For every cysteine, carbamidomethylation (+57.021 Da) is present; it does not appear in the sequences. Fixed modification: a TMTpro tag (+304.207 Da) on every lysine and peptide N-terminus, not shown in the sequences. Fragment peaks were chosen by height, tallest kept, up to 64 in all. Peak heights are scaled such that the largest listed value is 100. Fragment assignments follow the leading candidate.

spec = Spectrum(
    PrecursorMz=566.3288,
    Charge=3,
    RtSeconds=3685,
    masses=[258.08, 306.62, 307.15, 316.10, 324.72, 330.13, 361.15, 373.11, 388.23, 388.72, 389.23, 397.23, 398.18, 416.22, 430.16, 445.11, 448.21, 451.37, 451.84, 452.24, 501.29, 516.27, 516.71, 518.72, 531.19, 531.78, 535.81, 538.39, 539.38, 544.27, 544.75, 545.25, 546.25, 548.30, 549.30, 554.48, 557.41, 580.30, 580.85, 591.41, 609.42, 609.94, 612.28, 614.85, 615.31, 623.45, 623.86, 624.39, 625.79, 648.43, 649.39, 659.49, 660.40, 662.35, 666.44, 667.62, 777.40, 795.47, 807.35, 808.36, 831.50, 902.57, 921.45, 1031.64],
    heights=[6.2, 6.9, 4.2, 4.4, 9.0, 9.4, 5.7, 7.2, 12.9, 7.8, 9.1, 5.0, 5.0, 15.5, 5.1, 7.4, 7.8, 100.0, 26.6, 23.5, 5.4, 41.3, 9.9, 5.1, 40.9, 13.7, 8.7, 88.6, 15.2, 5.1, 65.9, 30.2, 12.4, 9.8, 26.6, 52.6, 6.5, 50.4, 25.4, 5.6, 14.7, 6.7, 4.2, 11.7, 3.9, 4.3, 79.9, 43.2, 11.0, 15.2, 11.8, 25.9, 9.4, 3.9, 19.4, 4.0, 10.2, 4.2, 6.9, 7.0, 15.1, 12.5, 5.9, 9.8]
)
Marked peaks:
* 451.37 = y1 +K
* 538.39 = y2 +S
* 609.42 = y3 +A
* 666.44 = y4 +G
* 795.47 = y5 +E
* 659.49 = b3 +QLI
* 831.50 = b5 +GD
* 416.22 = b5 2+
* 902.57 = b6 +A
* 451.84 = b6 2+
* 1031.64 = b7 +E
* 516.27 = b7 2+
* 544.75 = b8 2+ +G
* 580.30 = b9 2+ +A
* 623.86 = b10 2+ +S
* 591.41 = y3-H2O
* 648.43 = y4-H2O
* 535.81 = b8-H2O 2+
* 614.85 = b10-H2O 2+
* 539.38 = y2 isotope
* 660.40 = b3 isotope
* 667.62 = y4 isotope
Top candidate: QLIGDAEGASK
How sure: firm
Alternatives: none in contention
Modifications: only the fixed ones
Theoretical neutral mass: 1695.9652 Da
Explained intensity: 56%
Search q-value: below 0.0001
Observed mass: 1695.965 Da
Stretches of unproven order: Q1-I3, G4-D5

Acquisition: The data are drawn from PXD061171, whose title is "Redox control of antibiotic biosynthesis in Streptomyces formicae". Sample from Streptomyces formicae. Experimental condition: material: whole-cell biomass; medium: SFM agar; time: 5 days growth. Protease for the digest: trypsin. For these measurements the instrument was Orbitrap Eclipse and fragmentation was done by CID. Fragments were measured at unit resolution, so match them within 0.5 m/z.